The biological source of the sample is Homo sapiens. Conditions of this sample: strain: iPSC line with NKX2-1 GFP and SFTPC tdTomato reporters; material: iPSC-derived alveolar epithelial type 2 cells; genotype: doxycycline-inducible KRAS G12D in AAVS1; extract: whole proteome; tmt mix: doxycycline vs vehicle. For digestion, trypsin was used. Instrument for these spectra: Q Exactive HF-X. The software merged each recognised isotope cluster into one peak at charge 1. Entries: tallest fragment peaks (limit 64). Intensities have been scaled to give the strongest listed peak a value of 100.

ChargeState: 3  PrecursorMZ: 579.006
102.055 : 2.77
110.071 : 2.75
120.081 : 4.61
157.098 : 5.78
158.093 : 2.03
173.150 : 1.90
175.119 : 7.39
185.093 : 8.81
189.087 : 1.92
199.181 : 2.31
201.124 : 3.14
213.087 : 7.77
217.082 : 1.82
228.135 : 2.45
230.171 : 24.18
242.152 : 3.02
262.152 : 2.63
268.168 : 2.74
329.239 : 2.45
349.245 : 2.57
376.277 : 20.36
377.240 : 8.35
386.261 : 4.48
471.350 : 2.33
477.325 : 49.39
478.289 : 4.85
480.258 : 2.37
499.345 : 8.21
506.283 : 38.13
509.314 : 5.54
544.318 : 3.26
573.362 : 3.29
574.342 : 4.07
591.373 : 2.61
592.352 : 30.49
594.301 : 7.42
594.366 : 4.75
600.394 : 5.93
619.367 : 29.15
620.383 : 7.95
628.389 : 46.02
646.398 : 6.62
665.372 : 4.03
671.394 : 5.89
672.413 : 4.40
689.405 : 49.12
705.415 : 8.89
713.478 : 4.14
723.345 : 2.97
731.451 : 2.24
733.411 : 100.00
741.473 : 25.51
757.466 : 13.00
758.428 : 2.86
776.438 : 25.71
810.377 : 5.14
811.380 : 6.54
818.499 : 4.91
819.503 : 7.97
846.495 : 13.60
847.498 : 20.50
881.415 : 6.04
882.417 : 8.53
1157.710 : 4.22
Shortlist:
- (tmt)-FEINLISPDTK(tmt)	99%
PTMs: a TMT 6/10/11-plex tag on the N-terminus and a TMT 6/10/11-plex tag on K11 | Elemental formula: C74[13C]8H133N15[15N]2O23 | Theoretical neutral mass: 1733.9969 Da | Backbone bonds with an ion: 10 of 10 | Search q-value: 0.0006 | Protein's organism: Homo sapiens | Residues the ladder does not order: none
Fragment annotation: y(1) at 376.277, y(2) at 477.325, y(3) at 592.352, y(4) at 689.405, y(5) at 776.438, b(1) at 377.240, b(2) at 506.283, b(3) at 619.367, b(4) at 733.411, b(5) at 846.495, y(3)-H2O at 574.342, y(4)-H2O at 671.394, y(5)-H2O at 758.428, a(1) at 349.245, a(2) at 478.289, a(3) at 591.373, a(4) at 705.415, a(5) at 818.499, SP-CO internal at 157.098, SP internal at 185.093, DT-CO internal at 189.087, IS internal at 201.124, PD internal at 213.087, DT internal at 217.082, IN internal at 228.135, immonium E at 102.055, immonium F at 120.081, cleaved tag at 230.171